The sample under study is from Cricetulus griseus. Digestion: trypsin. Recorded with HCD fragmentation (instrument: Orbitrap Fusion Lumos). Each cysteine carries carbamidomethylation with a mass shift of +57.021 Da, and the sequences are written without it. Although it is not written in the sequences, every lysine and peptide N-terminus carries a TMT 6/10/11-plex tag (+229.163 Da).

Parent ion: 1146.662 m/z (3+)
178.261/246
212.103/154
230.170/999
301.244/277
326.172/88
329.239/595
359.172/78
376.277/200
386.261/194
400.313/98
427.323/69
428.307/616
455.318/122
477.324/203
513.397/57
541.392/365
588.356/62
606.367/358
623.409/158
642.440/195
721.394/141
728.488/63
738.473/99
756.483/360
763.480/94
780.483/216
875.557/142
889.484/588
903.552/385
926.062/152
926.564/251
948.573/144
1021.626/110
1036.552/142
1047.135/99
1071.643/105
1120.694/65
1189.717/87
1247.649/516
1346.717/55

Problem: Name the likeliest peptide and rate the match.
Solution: VVITNFPAPKPLDIQVPNFPADETK
Estimated probability: 99%

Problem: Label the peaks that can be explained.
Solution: 212.103 -> internal-PN, 230.170 -> tag ion, 301.244 -> a1, 326.172 -> internal-PLD, 329.239 -> b1, 359.172 -> internal-NFP, 376.277 -> y1, 400.313 -> a2, 427.323 -> internal-PK-CO, 428.307 -> b2, 455.318 -> internal-PK, 477.324 -> y2, 513.397 -> a3, 541.392 -> b3, 588.356 -> y3-H2O, 606.367 -> y3, 623.409 -> internal-PAPK, 642.440 -> b4, 721.394 -> y4, 728.488 -> a5, 738.473 -> b5-H2O, 756.483 -> b5, 763.480 -> b10(2+), 780.483 -> internal-PKPLD, 875.557 -> a6, 889.484 -> y6, 903.552 -> b6, 926.062 -> b13(2+), 926.564 -> b13(2+) iso1, 1036.552 -> y7, 1071.643 -> b8, 1247.649 -> y9, 1346.717 -> y10